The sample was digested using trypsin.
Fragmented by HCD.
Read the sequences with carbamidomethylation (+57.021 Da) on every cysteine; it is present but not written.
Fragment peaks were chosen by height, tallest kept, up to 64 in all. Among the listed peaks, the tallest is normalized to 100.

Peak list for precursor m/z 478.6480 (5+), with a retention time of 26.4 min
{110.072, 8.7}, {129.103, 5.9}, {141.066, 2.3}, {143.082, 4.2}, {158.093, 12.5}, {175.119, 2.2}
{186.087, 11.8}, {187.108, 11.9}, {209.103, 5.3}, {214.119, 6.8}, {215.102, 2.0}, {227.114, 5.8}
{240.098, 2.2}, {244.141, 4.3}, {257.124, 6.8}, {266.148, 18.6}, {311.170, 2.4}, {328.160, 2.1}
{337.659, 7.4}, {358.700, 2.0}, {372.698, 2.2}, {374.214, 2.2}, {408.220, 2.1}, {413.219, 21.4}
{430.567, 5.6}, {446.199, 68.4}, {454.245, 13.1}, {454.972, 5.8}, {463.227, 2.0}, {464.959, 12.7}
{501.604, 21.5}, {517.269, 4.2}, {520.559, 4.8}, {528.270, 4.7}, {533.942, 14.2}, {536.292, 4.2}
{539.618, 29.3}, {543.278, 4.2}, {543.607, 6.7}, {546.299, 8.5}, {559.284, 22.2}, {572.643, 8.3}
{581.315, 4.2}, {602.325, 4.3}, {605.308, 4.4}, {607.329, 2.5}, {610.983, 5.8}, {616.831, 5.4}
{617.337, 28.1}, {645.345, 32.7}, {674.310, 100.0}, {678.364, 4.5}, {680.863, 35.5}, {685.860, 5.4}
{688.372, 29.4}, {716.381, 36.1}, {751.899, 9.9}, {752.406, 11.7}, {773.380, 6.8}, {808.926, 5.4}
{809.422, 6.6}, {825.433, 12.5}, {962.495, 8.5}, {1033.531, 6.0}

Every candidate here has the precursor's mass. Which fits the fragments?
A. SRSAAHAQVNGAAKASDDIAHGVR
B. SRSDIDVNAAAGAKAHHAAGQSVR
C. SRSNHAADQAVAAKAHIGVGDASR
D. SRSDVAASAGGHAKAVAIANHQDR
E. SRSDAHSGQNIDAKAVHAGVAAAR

Result: B, SRSDIDVNAAAGAKAHHAAGQSVR. Series b and y, matched ions: 2 for A, 28 for B, 2 for C, 5 for D and 4 for E.

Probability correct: 0.99
Peak assignments: 110.072 is imm. H, 143.082 is internal-AA, 158.093 is y1-NH3, 175.119 is y1, 186.087 is internal-NA, 187.108 is internal-SV, 209.103 is internal-AH, 214.119 is internal-VN, 215.102 is internal-DV, 227.114 is b2-NH3, 244.141 is b2, 257.124 is internal-NAA, 328.160 is internal-NAAA, 337.659 is b6++, 413.219 is y8++, 430.567 is y13+++, 446.199 is b4, 454.245 is y14+++, 501.604 is y16+++, 517.269 is y10++, 539.618 is y17+++, 546.299 is y5, 559.284 is b5, 572.643 is y18+++, 581.315 is y11++, 610.983 is y19+++, 616.831 is y12++, 617.337 is y6, 645.345 is y13++, 674.310 is b6, 680.863 is y14++, 688.372 is y7, 716.381 is y15++, 751.899 is y16++, 752.406 is y16++ iso1, 773.380 is b7, 808.926 is y17++, 809.422 is y17++ iso1, 825.433 is y8, 962.495 is y9, 1033.531 is y10